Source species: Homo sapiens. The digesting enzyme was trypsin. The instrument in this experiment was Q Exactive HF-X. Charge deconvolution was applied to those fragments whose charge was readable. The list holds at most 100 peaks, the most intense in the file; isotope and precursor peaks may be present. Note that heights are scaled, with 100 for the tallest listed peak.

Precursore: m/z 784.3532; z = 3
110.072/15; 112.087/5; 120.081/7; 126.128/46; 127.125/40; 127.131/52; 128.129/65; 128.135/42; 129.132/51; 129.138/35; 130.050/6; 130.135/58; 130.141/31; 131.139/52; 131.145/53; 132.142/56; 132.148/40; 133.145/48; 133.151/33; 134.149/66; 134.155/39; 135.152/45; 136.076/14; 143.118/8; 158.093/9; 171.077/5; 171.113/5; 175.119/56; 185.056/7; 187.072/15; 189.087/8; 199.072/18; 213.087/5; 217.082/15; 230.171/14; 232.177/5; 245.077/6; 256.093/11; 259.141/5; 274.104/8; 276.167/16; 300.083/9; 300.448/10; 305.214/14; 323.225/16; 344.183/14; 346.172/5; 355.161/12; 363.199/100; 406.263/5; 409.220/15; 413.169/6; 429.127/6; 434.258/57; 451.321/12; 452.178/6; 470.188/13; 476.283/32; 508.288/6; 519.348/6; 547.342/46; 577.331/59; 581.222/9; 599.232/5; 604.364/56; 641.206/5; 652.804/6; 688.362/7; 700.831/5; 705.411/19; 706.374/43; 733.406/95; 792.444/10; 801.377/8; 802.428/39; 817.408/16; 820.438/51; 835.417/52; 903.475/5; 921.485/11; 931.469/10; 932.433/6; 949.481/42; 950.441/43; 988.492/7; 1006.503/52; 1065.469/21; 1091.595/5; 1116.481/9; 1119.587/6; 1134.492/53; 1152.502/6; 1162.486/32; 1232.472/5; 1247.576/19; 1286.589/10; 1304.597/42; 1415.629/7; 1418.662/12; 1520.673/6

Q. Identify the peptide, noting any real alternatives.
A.
1) (+304.21)-ELGESEGLS(+79.97)DDEETISTR 0.99

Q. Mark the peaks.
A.
363.20,y3
733.41,b4
134.15,reporter
128.13,reporter
577.33,y5
130.14,reporter
434.26,b1
132.14,reporter
604.36,b3
175.12,y1
131.15,reporter
1134.49,y10-98
127.13,reporter
131.14,reporter
835.42,y7
1006.50,b7
820.44,b5
129.13,reporter
133.15,reporter
547.34,b2
126.13,reporter
135.15,reporter
950.44,y8
706.37,y6
1304.60,y12-98
949.48,b6
128.14,reporter
132.15,reporter
127.13,reporter
802.43,b5-18
134.16,reporter
129.14,reporter
133.15,reporter
476.28,y4
130.14,reporter
1065.47,y9
705.41,a4
1247.58,y11-98
199.07,int(ES-18)
817.41,y7-18
276.17,y2
217.08,int(ES)
187.07,int(GE)
305.21,tag ion
344.18,int(ETI)
1418.66,b11-98
921.49,a6
256.09,int(GES-18)
931.47,b6-18
1286.59,b9
792.44,a5
158.09,y1-17
189.09,int(ST)
274.10,int(GES)
143.12,int(LG-28)
988.49,b7-18
688.36,y6-18
245.08,int(DE)
932.43,y8-18
1119.59,b8
519.35,a2
1520.67,y14-98
652.80,y12-98^2
171.11,int(LG)
406.26,a1
112.09,imm(R-17)
171.08,int(ST-18)
1232.47,y10
259.14,y2-17
346.17,y3-17
1091.60,a8